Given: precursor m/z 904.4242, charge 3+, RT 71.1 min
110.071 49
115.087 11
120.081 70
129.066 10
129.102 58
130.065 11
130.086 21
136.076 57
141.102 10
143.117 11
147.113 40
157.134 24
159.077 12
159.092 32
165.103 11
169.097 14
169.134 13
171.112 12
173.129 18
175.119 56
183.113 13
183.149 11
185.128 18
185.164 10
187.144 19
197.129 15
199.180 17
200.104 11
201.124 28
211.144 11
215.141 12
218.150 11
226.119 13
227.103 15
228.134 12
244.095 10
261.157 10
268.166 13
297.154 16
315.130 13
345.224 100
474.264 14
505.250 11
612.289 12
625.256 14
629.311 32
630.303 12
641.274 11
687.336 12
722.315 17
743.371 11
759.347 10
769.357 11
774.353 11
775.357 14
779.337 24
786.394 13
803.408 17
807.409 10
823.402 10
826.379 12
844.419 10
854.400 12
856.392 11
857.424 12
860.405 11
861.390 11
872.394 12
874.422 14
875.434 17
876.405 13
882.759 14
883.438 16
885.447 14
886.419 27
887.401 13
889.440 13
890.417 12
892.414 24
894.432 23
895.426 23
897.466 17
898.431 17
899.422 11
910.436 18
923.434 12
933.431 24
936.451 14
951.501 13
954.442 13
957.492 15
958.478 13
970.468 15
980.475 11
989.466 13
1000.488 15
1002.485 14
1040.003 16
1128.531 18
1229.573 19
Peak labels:
175.119 y1 +R
345.224 y3 +GI
474.264 y4 +E
625.256 y5 +C(triox)
722.315 y6 +P
779.337 y7 +G
892.414 y8 +I
215.141 b2 +IT
687.336 b7
786.394 b8 +V
933.431 b9 +M(ox)
1229.573 b12 +PAQ
874.422 y8-H2O
1002.485 y9-H2O
954.442 y16-H2O²⁺
197.129 b2-H2O
769.357 b8-NH3
187.144 a2
898.431 prec-H2O³⁺
268.166 int IGP
297.154 int PAQ
315.130 int NAE
759.347 int PAQWEF
120.081 imm. F
159.092 imm. W
Candidates, best first:
1. ITGTNAEVM(ox)PAQWEFQIGPC(triox)EGIR | 80%

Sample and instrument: Species in the dataset: Homo sapiens and Mus musculus. Conditions of this sample: strain: C57BL/6; material: cerebellum; genotype: Sacs knockout; extract: whole tissue lysate (8 M urea); method: Orbitrap Exploris 480. Proteins were digested with trypsin. For these spectra the fragmentation method was HCD.